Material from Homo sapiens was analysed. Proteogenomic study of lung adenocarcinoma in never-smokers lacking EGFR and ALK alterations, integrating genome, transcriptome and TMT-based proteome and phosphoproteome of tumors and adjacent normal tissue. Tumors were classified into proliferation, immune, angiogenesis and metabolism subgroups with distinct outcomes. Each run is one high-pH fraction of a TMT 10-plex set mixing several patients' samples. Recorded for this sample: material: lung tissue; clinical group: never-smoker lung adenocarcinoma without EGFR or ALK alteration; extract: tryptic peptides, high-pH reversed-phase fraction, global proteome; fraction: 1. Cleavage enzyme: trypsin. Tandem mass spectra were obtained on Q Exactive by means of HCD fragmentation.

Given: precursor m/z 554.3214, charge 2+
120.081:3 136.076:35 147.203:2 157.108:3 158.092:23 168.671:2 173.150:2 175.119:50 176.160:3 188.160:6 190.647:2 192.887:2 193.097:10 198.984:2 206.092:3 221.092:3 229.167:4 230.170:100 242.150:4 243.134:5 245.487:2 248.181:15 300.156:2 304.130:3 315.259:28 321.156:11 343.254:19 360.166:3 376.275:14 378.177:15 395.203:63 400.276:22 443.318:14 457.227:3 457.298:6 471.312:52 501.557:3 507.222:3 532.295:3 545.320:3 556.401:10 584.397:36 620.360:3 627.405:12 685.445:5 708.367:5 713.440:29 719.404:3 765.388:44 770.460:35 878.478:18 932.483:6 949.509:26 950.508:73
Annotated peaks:
- 175.12: y1
- 395.20: y3
- 708.37: y6
- 765.39: y7
- 343.25: b1
- 400.28: b2
- 471.31: b3
- 584.40: b4
- 713.44: b5
- 770.46: b6
- 157.11: y1-H2O
- 158.09: y1-NH3
- 321.16: y2-NH3
- 378.18: y3-NH3
- 507.22: y4-NH3
- 315.26: a1
- 443.32: a3
- 556.40: a4
- 685.45: a5
- 545.32: precursor-H2O++
- 193.10: internal-GY-CO
- 221.09: internal-GY
- 242.15: internal-GAL
- 243.13: internal-LE
- 300.16: internal-LEG
- 136.08: Y immonium
- 230.17: tag ion
Best match: [TMT6plex]-IGALEGYR
ID confidence: almost certain, 99%
Modified residues: a TMT 6/10/11-plex tag on the N-terminus | Precursor mass error: -0.4 ppm | Explained intensity: 74% | Source protein: Asparagine--tRNA ligase, cytoplasmic (NARS1, O43776) | Position in protein: 117-124 | Observed mass: 1106.628 Da